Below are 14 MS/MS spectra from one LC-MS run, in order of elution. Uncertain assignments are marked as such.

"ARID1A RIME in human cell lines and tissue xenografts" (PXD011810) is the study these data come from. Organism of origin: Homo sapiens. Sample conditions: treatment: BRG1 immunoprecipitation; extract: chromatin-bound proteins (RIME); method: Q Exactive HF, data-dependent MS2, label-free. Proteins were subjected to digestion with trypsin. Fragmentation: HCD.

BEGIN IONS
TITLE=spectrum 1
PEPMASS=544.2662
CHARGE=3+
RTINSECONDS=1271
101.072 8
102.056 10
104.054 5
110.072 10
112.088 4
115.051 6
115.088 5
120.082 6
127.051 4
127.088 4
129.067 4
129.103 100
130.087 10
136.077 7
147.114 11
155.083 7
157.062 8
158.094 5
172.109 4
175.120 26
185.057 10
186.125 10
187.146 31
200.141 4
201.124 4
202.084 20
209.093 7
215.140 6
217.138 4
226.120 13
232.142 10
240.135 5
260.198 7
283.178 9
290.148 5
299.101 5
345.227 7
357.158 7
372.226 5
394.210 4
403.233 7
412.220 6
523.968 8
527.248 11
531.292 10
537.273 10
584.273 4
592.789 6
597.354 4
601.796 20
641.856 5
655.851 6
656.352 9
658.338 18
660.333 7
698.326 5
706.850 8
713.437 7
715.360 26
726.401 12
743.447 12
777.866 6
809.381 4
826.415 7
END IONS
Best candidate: SNNLEREQEQLDR, very strong, 99%
Interpreted peaks: immonium Q (101.072), immonium E (102.056), immonium R-NH3 (112.088), y1-NH3 (158.094), y1 (175.120), b2-NH3 (185.057), b2 (202.084), y2 (290.148), b3-NH3 (299.101), y3 (403.233), y4 (531.292), y8²⁺ (537.273), y9-H2O²⁺ (592.789), y9²⁺ (601.796), y10²⁺ (658.338), y5 (660.333), y11-NH3²⁺ (706.850), y11²⁺ (715.360)

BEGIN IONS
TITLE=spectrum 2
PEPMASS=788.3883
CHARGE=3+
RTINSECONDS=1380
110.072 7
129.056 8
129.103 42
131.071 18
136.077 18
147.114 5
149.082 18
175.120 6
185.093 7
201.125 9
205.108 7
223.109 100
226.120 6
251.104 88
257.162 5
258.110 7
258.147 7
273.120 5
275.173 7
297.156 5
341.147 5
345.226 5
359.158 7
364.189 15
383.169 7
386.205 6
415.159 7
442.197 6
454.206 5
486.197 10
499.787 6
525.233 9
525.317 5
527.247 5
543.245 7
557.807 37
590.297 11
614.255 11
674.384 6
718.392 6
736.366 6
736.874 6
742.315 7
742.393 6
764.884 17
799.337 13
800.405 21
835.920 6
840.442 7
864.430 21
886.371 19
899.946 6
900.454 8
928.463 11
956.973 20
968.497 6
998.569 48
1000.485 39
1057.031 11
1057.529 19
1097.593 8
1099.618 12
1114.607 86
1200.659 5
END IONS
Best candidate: SYLSGGAGAAGGGGADPGNKKWEQK, very strong, 99%
Interpreted peaks: y1-H2O (129.103), immonium Y (136.077), y1 (147.114), internal LS (201.125), a2 (223.109), b2 (251.104), y2-H2O (257.162), internal EQ (258.110), y2-NH3 (258.147), internal SGGA (273.120), y2 (275.173), internal GADP (341.147), b3 (364.189), y3-H2O (386.205), internal PGNKK (525.317), y9²⁺ (557.807), y4 (590.297), y5 (718.392), y14²⁺ (736.366), y14²⁺ M+1 (736.874), y15²⁺ (764.884), y16²⁺ (800.405), y17²⁺ (835.920), y18²⁺ (864.430), y19²⁺ (899.946), y19²⁺ M+1 (900.454), y20²⁺ (928.463), y21²⁺ (956.973), y22²⁺ (1000.485), y23²⁺ (1057.031), y23²⁺ M+1 (1057.529), y9 (1114.607)

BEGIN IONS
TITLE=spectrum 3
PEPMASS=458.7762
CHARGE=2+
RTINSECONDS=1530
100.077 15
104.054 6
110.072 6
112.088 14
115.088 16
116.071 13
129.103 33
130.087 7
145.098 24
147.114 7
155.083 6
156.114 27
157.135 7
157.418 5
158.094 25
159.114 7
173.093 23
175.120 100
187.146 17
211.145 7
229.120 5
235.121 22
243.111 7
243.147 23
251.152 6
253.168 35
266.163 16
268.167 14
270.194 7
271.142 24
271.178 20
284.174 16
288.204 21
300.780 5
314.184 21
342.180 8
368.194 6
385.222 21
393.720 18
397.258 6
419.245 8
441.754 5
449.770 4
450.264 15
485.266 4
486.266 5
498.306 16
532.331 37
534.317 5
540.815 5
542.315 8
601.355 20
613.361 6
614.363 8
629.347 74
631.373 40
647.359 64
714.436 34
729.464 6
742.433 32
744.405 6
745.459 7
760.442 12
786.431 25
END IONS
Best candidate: LRDLMLR, very strong, 99%
Interpreted peaks: immonium M (104.054), immonium R-NH3 (112.088), y1-NH3 (158.094), y1 (175.120), internal DL (229.120), b2-NH3 (253.168), b2 (270.194), y2-NH3 (271.178), y2 (288.204), b3-NH3 (368.194), b3 (385.222), y6-NH3²⁺ (393.720), y3 (419.245), precursor-H2O²⁺ (449.770), precursor-NH3²⁺ (450.264), b4 (498.306), y4 (532.331), a5 (601.355), b5 (629.347), y5 (647.359), a6 (714.436), b6 (742.433), y6-NH3 (786.431)

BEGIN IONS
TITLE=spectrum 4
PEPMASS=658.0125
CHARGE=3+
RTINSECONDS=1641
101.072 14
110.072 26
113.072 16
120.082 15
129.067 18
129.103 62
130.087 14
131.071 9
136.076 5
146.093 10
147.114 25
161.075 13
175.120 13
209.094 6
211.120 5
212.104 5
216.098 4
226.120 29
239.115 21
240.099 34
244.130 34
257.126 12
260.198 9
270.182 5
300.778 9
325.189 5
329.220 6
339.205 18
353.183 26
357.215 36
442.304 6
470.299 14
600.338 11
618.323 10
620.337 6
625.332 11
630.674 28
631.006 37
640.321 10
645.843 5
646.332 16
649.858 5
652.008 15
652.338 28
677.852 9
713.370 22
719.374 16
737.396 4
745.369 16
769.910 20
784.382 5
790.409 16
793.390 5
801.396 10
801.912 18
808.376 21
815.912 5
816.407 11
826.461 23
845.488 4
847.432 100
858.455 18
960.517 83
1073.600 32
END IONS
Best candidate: QQLLADRQAFHM[+15.9949]EQLK, strong, 90%
Interpreted peaks: a1 (101.072), immonium H (110.072), immonium F (120.082), y1-H2O (129.103), y1-NH3 (130.087), y1 (147.114), b2-H2O (239.115), b2-NH3 (240.099), b2 (257.126), y2 (260.198), b3-NH3 (353.183), y5-CH4SO (600.338), y10-CH4SO²⁺ (620.337), b11-H2O²⁺ (645.843), y5-H2O (646.332), precursor-H2O³⁺ (652.008), y10²⁺ (652.338), y12-CH4SO²⁺ (713.370), y6-CH4SO (737.396), y12²⁺ (745.369), y13-CH4SO²⁺ (769.910), b13-NH3²⁺ (784.382), y6 (801.396), y13²⁺ (801.912), y14-CH4SO²⁺ (826.461), y14²⁺ (858.455)

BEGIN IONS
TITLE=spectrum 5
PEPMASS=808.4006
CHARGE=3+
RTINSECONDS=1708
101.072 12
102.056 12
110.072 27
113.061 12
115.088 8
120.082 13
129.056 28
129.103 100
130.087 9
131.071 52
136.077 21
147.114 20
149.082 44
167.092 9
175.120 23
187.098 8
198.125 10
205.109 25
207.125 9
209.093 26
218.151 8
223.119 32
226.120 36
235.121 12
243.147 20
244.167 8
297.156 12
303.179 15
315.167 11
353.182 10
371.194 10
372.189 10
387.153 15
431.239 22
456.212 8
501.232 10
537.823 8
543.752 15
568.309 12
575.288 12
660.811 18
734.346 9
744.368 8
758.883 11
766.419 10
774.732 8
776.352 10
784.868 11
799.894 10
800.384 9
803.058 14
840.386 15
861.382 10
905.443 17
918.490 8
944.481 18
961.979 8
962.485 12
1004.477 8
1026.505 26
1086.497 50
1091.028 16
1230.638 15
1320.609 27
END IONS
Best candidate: NKEEILQTFPHPQSNNDQQR, very strong, 99%
Interpreted peaks: immonium Q (101.072), immonium E (102.056), immonium H (110.072), immonium F (120.082), y1 (175.120), b2-NH3 (226.120), b2 (243.147), y2 (303.179), b3 (372.189), y3 (431.239), b4 (501.232), y9²⁺ (543.752), y11²⁺ (660.811), y12²⁺ (734.346), y13-NH3²⁺ (776.352), y13²⁺ (784.868), y14-NH3²⁺ (840.386), y7 (861.382), y15²⁺ (905.443), y16²⁺ (961.979), y16²⁺ M+1 (962.485), y17²⁺ (1026.505), y9 (1086.497), y18²⁺ (1091.028), y11 (1320.609)

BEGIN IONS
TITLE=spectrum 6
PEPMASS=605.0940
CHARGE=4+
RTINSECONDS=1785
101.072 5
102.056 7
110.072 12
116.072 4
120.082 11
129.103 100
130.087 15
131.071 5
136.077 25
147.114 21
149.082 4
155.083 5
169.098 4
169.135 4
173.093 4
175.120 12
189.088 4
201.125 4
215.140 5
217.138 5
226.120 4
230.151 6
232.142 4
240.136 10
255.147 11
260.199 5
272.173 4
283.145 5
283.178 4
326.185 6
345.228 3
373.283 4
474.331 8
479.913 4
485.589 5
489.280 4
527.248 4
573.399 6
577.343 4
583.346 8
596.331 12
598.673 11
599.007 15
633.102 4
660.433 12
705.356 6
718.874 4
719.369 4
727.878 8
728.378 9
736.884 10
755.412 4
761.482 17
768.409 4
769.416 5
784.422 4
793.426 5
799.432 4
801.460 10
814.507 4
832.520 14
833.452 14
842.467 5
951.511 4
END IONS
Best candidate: KTKPNTKDHGYTTLATSVTLLK, strong, 90%
Interpreted peaks: immonium H (110.072), y1-H2O (129.103), y1-NH3 (130.087), immonium Y (136.077), y1 (147.114), b2 (230.151), y2 (260.199), y3 (373.283), y4 (474.331), y5 (573.399), y6 (660.433), b13-H2O²⁺ (727.878), b13-H2O²⁺ M+1 (728.378), b13²⁺ (736.884), y7 (761.482), b14-H2O²⁺ (784.422), b14²⁺ (793.426), y8-H2O (814.507), y8 (832.520)

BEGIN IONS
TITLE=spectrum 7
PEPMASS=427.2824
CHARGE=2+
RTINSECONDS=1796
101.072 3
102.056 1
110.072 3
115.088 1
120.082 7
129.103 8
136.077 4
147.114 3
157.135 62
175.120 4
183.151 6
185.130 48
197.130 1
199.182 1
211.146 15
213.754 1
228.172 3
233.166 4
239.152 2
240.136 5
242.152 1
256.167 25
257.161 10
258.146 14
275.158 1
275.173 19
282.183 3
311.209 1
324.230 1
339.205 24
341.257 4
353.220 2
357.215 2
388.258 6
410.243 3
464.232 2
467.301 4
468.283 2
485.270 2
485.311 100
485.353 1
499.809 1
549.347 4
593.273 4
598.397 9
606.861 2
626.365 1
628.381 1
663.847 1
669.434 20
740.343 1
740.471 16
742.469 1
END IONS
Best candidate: LAAIPLQK, very strong, 99%
Interpreted peaks: immonium Q (101.072), y1-H2O (129.103), y1 (147.114), a2 (157.135), internal IP-CO (183.151), b2 (185.130), internal IP (211.146), a3 (228.172), internal LQ (242.152), b3 (256.167), y2-H2O (257.161), y2-NH3 (258.146), y2 (275.173), internal AIP (282.183), internal IPL (324.230), internal PLQ (339.205), internal AAIP (353.220), y3 (388.258), y4-H2O (467.301), y4-NH3 (468.283), y4 (485.311), y5 (598.397), y6 (669.434), y7 (740.471)

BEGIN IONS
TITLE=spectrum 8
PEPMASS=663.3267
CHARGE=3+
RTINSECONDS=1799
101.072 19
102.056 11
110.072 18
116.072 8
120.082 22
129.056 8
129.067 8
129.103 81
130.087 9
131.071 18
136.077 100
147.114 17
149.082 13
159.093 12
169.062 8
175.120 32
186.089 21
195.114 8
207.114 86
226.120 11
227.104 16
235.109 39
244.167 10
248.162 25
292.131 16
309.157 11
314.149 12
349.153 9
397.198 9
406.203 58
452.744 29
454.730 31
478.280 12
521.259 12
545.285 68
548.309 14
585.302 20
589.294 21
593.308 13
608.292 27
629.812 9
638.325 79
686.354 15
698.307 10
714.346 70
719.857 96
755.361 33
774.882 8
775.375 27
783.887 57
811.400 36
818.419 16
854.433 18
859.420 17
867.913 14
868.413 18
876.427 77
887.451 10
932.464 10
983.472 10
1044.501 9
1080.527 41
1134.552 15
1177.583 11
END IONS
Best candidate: IERGEEPPPEVFSTGDTK, very strong, 99%
Interpreted peaks: immonium E (102.056), y2-NH3²⁺ (116.072), immonium F (120.082), y1-H2O (129.103), y1-NH3 (130.087), y1 (147.114), y2 (248.162), b7-H2O²⁺ (397.198), b7²⁺ (406.203), b8²⁺ (454.730), y5 (521.259), b5 (585.302), y11²⁺ (589.294), y6 (608.292), a6 (686.354), b6 (714.346), y7 (755.361), b7 (811.400), y8 (854.433), y9 (983.472), y10 (1080.527), b10 (1134.552), y11 (1177.583)

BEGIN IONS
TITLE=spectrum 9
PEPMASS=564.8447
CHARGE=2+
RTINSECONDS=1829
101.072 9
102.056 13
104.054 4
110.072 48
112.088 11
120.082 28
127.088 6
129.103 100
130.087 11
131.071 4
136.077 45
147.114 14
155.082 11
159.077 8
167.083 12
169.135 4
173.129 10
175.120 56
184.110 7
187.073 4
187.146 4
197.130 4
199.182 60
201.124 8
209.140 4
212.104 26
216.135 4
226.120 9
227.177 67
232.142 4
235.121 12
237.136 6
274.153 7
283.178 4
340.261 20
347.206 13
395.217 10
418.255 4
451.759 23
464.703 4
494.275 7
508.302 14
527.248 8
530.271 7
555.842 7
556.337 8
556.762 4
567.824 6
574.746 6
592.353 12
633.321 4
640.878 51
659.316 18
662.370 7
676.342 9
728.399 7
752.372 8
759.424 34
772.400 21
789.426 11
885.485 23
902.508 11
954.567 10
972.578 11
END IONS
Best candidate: LLLLEESRR, very strong, 99%
Interpreted peaks: immonium E (102.056), immonium R-NH3 (112.088), y1 (175.120), a2 (199.182), b2 (227.177), y4²⁺ (274.153), b3 (340.261), y6²⁺ (395.217), y3 (418.255), y7²⁺ (451.759), y8²⁺ (508.302), y4-NH3 (530.271), precursor-H2O²⁺ (555.842), y5-NH3 (659.316), y5 (676.342), y6-NH3 (772.400), y6 (789.426), y7-NH3 (885.485), y7 (902.508), b8 (954.567)

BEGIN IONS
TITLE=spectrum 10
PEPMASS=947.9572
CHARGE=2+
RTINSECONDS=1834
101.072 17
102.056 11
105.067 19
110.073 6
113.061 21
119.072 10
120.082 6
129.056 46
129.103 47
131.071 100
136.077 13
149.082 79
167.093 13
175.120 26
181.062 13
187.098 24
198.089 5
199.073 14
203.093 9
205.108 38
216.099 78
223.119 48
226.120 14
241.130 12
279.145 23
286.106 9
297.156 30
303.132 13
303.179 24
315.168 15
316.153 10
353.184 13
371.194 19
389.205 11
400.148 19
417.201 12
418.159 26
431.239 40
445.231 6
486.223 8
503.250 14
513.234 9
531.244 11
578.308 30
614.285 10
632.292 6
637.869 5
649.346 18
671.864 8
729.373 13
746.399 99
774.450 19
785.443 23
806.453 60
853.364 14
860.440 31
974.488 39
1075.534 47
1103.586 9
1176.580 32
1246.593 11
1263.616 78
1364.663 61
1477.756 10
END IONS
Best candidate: SQSDLTSTTNNPAFQQR, very strong, 99%
Interpreted peaks: immonium Q (101.072), immonium F (120.082), y1 (175.120), b2-H2O (198.089), b2-NH3 (199.073), b2 (216.099), b3-NH3 (286.106), b3 (303.132), y2 (303.179), internal SDL (316.153), b4-H2O (400.148), internal SDLT (417.201), b4 (418.159), y3 (431.239), a5 (503.250), b5-H2O (513.234), b5 (531.244), y4 (578.308), b6-H2O (614.285), b6 (632.292), y5 (649.346), y6-NH3 (729.373), y6 (746.399), y7 (860.440), y8 (974.488), y9 (1075.534), y10 (1176.580), y11-NH3 (1246.593), y11 (1263.616), y12 (1364.663), y13 (1477.756)

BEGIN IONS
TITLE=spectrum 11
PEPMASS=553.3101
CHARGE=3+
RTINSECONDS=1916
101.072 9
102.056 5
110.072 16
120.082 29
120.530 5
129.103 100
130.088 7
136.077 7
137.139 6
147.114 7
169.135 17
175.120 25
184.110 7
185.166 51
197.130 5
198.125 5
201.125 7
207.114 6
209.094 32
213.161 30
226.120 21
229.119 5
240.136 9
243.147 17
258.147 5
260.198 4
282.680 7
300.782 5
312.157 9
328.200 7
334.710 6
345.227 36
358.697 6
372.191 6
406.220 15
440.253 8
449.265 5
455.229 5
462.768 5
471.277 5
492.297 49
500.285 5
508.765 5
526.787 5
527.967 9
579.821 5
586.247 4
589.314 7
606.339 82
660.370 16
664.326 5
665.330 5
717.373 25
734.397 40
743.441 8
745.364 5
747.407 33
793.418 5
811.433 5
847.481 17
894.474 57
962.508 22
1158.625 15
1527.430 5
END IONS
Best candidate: NKEKPVDLQNFGLR, very strong, 99%
Interpreted peaks: immonium Q (101.072), immonium E (102.056), immonium F (120.082), internal PV-CO (169.135), y1 (175.120), internal PV (197.130), internal DL-CO (201.125), b2-NH3 (226.120), internal DL (229.119), internal KE-H2O (240.136), b2 (243.147), internal KE (258.147), internal PVD (312.157), y3-NH3 (328.200), y3 (345.227), b3 (372.191), b7²⁺ (406.220), internal KPVD (440.253), b8²⁺ (462.768), y4 (492.297), b4 (500.285), b9²⁺ (526.787), y10²⁺ (579.821), y5-NH3 (589.314), y5 (606.339), y6-NH3 (717.373), y6 (734.397), b7-H2O (793.418), b7 (811.433), y7 (847.481), y8 (962.508), y10 (1158.625)

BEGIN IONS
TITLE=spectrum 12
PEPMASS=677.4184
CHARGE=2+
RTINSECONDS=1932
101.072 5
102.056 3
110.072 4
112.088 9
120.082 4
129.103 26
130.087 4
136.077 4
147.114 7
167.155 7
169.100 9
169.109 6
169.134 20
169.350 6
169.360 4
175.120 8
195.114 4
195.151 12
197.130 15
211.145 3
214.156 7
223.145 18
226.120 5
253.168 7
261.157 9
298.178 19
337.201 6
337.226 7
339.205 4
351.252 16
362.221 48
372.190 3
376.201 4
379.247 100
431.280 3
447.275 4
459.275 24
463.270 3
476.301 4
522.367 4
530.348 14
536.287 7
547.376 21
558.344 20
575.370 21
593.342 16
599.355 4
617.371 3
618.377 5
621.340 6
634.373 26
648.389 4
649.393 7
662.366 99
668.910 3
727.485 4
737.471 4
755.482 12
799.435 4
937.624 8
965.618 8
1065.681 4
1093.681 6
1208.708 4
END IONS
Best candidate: RILLTGTPLQNK, weak, 45% / RLLLTGTPLQNK, weak, 45%
I/L variants: identical fragment masses.
Interpreted peaks (first sequence): immonium Q (101.072), immonium R-NH3 (112.088), y1-H2O (129.103), y1-NH3 (130.087), y1 (147.114), b2-NH3 (253.168), y2 (261.157), y3-NH3 (372.190), y5 (599.355), precursor-NH3²⁺ (668.910), a7 (727.485), b7-H2O (737.471), b7 (755.482), a9 (937.624), b9 (965.618), a10 (1065.681), b10 (1093.681)

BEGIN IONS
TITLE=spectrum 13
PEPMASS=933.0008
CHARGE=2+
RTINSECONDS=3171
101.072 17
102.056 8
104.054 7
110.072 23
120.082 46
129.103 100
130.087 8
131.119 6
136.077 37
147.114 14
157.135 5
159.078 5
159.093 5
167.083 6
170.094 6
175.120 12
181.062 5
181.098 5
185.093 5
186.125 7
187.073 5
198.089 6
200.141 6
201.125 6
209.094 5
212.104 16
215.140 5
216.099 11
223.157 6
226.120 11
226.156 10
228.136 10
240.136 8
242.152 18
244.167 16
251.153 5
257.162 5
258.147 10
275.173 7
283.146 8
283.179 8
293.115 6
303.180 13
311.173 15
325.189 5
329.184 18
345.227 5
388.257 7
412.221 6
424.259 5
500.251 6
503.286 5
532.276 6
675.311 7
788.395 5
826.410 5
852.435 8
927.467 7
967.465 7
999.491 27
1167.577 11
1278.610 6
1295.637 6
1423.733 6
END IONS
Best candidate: IQSLKQSIDFMADLQK, very strong, 99%
Interpreted peaks: immonium Q (101.072), immonium M (104.054), immonium F (120.082), y1-H2O (129.103), y1-NH3 (130.087), y1 (147.114), b2 (242.152), y2-H2O (257.162), y2-NH3 (258.147), y2 (275.173), b3-H2O (311.173), b3 (329.184), y3 (388.257), b4-H2O (424.259), y4 (503.286), y7 (852.435), y8 (967.465), y10 (1167.577), y11-NH3 (1278.610), y11 (1295.637), y12 (1423.733)

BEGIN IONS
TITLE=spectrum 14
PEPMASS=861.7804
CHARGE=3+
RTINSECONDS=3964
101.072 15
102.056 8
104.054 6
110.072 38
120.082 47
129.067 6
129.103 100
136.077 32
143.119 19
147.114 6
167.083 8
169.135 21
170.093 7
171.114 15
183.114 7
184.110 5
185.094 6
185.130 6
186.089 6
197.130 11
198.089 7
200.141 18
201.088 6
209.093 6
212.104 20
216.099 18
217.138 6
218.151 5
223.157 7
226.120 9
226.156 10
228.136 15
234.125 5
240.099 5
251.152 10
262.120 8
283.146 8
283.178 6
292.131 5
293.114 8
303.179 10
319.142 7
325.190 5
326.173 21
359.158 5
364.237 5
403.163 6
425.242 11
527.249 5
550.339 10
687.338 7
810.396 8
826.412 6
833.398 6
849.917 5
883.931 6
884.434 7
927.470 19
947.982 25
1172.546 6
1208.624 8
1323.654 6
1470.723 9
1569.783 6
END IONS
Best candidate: AVTNFGVPVEVFDSEEAEIFQKK, strong, 90%
Interpreted peaks: immonium Q (101.072), immonium E (102.056), immonium F (120.082), y1-H2O (129.103), a2 (143.119), y1 (147.114), b2 (171.114), internal NFG (319.142), internal PVE (326.173), internal VPVE (425.242), y4 (550.339), internal PVEVFD (687.338), y14²⁺ (849.917), y16²⁺ (947.982), y10 (1208.624), y11 (1323.654), y12 (1470.723), y13 (1569.783)